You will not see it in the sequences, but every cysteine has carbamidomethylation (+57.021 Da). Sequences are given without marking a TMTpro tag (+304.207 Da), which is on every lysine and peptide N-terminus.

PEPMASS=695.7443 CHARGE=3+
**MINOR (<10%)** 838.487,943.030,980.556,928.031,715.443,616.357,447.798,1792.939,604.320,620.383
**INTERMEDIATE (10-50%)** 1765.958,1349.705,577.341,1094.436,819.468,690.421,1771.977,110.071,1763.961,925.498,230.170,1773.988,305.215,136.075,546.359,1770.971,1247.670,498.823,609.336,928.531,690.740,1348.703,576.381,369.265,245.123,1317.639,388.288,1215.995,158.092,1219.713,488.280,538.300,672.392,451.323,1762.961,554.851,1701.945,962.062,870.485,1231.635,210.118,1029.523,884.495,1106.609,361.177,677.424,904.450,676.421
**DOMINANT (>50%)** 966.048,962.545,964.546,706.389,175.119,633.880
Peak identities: [(706.39, "y6"), (175.12, "y1"), (633.88, "b6(2+)"), (577.34, "b5(2+)"), (819.47, "y7"), (690.42, "b7(2+)"), (305.22, "whole tag"), (136.08, "imm Y"), (1247.67, "y11"), (609.34, "y5"), (1348.70, "y12"), (369.27, "b1(2+)"), (245.12, "y2-NH3"), (158.09, "y1-NH3"), (538.30, "y4")]
Assignment: KTGEEILPAYLSR 0.99
PTMs: only the fixed ones | Monoisotopic mass: 2084.2127 Da | Error: -0.8 ppm | Matched intensity: 30% | Backbone bonds with an ion: 8 of 12 | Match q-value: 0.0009 | Residues the ladder does not order: G3-E5, Y10-S12

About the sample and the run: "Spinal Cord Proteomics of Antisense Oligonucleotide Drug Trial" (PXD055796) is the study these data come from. Taxon: Homo sapiens. The digesting enzyme was trypsin. Fragmentation: HCD; instrument: Orbitrap Astral.